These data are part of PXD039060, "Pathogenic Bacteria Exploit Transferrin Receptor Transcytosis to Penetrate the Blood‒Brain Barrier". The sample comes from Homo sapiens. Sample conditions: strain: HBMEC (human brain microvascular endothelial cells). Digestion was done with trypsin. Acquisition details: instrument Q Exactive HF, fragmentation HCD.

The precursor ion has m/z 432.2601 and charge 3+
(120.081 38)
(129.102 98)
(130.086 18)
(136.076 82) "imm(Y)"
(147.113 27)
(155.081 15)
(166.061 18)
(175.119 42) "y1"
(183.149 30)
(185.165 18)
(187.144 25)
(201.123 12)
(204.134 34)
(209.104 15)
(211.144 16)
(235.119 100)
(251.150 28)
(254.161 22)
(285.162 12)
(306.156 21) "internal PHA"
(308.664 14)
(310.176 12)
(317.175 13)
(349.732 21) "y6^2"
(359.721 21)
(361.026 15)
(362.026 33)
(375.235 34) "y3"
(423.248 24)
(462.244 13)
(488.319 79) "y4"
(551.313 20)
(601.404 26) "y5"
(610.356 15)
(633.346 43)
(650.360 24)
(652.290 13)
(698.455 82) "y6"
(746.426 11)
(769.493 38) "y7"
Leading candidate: YKPHAPIISIR
Estimated confidence: high, 99%
PTMs: none
Formula: C61H99N17O14
Theoretical neutral mass: 1293.7557 Da
Mass error: +2.1 ppm
Bonds covered: 6 of 10
Protein: Rho GTPase-activating protein 29 (ARHGAP29, Q52LW3)
Position in protein: 1167-1177
Species: Homo sapiens
Termini: one end was not made by the enzyme
Residues whose order the peaks leave open: Y1-H4, S9-I10